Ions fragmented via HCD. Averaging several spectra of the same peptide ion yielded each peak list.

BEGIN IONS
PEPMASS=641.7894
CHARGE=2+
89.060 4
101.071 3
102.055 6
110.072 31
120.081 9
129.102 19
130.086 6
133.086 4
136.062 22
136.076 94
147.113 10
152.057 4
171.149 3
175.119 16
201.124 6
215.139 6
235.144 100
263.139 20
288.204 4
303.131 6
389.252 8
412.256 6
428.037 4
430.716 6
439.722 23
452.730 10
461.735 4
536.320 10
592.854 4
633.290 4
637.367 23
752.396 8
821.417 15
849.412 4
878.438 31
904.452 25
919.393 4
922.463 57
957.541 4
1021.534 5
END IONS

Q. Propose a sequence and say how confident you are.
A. YVTS[Phospho]DTFTLR (99%)

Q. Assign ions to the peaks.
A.
  120.08 imm(F)
  136.08 imm(Y)
  175.12 y1
  201.12 VT internal
  215.14 TL internal
  235.14 a2
  263.14 b2
  288.20 y2
  389.25 y3
  461.74 y8-H3PO4++
  536.32 y4
  637.37 y5
  752.40 y6
  821.42 y7-H3PO4
  919.39 y7
  922.46 y8-H3PO4
  1021.53 y9-H3PO4

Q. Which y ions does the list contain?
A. y1, y2, y3, y4, y5, y6 and y7.